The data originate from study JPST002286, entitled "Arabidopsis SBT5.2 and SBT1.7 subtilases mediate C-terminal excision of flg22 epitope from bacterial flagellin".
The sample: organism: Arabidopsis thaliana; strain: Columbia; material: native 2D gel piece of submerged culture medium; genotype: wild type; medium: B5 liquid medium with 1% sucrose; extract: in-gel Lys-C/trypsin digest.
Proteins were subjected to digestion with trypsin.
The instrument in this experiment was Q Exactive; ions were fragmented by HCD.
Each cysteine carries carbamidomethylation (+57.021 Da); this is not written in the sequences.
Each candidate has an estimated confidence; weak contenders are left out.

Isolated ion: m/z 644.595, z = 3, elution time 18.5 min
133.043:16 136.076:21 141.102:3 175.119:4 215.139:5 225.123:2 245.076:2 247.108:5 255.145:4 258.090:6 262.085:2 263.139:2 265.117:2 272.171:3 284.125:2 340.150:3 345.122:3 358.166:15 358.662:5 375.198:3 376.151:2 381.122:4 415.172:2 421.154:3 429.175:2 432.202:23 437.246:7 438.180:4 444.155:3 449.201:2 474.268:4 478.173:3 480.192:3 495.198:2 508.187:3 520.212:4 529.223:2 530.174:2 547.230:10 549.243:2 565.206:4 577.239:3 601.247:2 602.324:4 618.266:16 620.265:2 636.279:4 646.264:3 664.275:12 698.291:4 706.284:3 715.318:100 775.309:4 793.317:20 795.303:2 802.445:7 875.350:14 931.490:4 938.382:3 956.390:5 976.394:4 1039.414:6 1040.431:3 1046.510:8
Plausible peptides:
1) SPCYGVEYTCPADCPR, probability 0.99
Molecular formula: C80H118N22O28S3; Matched intensity: 81%; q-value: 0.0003; Residues the ladder does not order: S1-C3
Fragment assignments: 133.04 is imm. C(cam), 136.08 is imm. Y, 175.12 is y1, 247.11 is int YT-H2O, 255.15 is y2-NH3, 258.09 is int PC, 262.09 is int TC, 265.12 is int YT, 272.17 is y2, 284.13 is int PAD, 345.12 is b3, 358.17 is y6^2+, 381.12 is int CYG, 415.17 is y3-NH3, 421.15 is int PCY, 429.18 is y7-H2O^2+, 432.20 is y3, 438.18 is y7^2+, 444.16 is int CPAD, 449.20 is int YGVE, 478.17 is int PCYG, 480.19 is y8-NH3^2+, 508.19 is b4, 529.22 is y4-H2O, 547.23 is y4, 565.21 is b5, 577.24 is int PCYGV, 618.27 is y5, 636.28 is a6, 646.26 is b6-H2O, 664.28 is b6, 698.29 is y6-NH3, 706.28 is int PCYGVE, 715.32 is y6, 775.31 is b7-H2O, 793.32 is b7, 875.35 is y7, 956.39 is b8, 976.39 is y8, 1039.41 is b9-H2O